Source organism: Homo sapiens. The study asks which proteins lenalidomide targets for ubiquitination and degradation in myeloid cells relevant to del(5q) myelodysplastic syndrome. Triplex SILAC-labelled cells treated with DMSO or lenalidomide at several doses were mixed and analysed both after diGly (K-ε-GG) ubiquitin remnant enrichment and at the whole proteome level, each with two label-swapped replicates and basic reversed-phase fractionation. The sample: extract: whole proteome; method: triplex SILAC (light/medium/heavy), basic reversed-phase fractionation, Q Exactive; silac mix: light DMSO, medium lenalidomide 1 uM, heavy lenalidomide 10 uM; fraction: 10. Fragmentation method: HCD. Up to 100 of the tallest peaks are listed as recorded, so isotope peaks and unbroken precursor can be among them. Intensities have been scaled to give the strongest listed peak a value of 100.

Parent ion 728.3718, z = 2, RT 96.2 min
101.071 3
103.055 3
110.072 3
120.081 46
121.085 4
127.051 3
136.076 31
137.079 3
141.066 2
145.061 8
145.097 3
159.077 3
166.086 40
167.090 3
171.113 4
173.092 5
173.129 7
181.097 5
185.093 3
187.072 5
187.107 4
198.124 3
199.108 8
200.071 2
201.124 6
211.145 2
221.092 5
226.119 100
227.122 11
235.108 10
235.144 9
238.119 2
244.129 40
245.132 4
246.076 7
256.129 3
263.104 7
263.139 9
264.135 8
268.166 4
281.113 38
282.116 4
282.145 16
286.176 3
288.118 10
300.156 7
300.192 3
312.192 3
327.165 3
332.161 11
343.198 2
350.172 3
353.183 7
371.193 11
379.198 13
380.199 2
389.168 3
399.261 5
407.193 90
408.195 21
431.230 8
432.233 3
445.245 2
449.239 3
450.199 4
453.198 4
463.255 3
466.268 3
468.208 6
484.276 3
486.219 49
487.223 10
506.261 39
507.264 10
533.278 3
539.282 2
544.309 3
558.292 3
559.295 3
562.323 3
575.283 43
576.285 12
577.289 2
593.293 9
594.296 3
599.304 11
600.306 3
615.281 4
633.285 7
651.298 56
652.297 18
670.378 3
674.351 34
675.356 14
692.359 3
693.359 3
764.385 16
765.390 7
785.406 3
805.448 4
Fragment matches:
y_1 +F	166.086
y_2 +D	281.113
y_4 +TA	453.198
y_6 +PT	651.298
y_7 +L	764.385
b_1 +[Carbamyl]-T	145.061
b_2 +V	244.129
b_3 +Y	407.193
b_4 +V	506.261
b_5 +S	593.293
b_6 +V	692.359
b_7 +L	805.448
y_2-H2O	263.104
y_6-H2O	633.285
b_2-H2O	226.119
b_5-H2O	575.283
b_6-H2O	674.351
a_3	379.198
internal TA-CO	145.097
internal AD-CO	159.077
internal PT-CO	171.113
internal TA	173.092
internal PT-H2O	181.097
internal AD	187.072
internal VS	187.107
internal PT	199.108
internal LP	211.145
internal VY-CO	235.144
internal VY	263.139
internal VSV-H2O	268.166
internal PTT-H2O	282.145
internal VSV	286.176
internal TAD	288.118
internal PTT	300.156
internal SVL	300.192
internal LPT	312.192
internal YVS-H2O	332.161
internal YVS	350.172
internal PTTA	371.193
internal TTAD	389.168
internal VSVL	399.261
internal VYVS	449.239
internal PTTAD	486.219
F immonium	120.081
Y immonium	136.076
F immonium M+1	121.085
Y immonium M+1	137.079
y_1 M+1	167.090
b_2-H2O M+1	227.122
b_2 M+1	245.132
y_2 M+1	282.116
a_3 M+1	380.199
b_3 M+1	408.195
internal PTTAD M+1	487.223
b_4 M+1	507.264
b_5-H2O M+1	576.285
b_5-H2O M+2	577.289
b_5 M+1	594.296
y_6 M+1	652.297
b_6-H2O M+1	675.356
b_6 M+1	693.359
y_7 M+1	765.390
Peptide: [Carbamyl]-TVYVSVLPTTADF
Confidence: 99%
Could also be: none in contention
Modifications: carbamylation on the N-terminus; Formula: C67H102N14O22; Theoretical neutral mass: 1454.7293 Da; Intensity explained: 86%; Bond coverage: 10 of 12; Protein's organism: Homo sapiens; Precursor neutral mass: 1454.729 Da; Stretches of unproven order: P8-T9, T10-A11